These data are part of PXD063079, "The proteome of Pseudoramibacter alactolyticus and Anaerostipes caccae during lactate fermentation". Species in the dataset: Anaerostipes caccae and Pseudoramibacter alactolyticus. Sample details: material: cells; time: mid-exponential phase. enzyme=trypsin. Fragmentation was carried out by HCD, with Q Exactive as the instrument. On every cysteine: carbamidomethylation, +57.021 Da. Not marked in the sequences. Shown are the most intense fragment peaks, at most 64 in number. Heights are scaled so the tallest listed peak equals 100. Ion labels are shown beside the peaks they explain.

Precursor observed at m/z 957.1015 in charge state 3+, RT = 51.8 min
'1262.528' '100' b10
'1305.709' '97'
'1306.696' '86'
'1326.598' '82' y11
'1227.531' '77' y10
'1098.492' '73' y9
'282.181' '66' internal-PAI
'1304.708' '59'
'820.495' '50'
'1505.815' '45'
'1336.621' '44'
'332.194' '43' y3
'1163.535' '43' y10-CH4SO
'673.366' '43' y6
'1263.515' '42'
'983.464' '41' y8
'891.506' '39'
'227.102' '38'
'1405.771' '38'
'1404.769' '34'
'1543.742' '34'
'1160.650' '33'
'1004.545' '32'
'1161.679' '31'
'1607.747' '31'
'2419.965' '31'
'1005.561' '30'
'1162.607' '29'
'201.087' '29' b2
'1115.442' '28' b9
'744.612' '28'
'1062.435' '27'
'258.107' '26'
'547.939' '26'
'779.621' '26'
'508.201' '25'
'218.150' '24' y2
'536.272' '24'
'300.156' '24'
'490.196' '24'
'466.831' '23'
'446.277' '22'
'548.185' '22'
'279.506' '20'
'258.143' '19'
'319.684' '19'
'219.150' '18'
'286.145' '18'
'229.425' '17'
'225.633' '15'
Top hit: EACNKYYDAFPAIVEDYM(ox)NQVNAK
Conf.: 90%
Modifications: oxidation on M18; Molecular formula: C126H185N31O42S2; Calculated mass: 2868.2735 Da; Precursor error: +3.2 ppm; Matched intensity: 34%; Backbone bonds with an ion: 10 of 23; From protein: Pyruvate:ferredoxin oxidoreductase (nifJ, B0MBA7); Protein positions: 230-253; Species: Anaerostipes caccae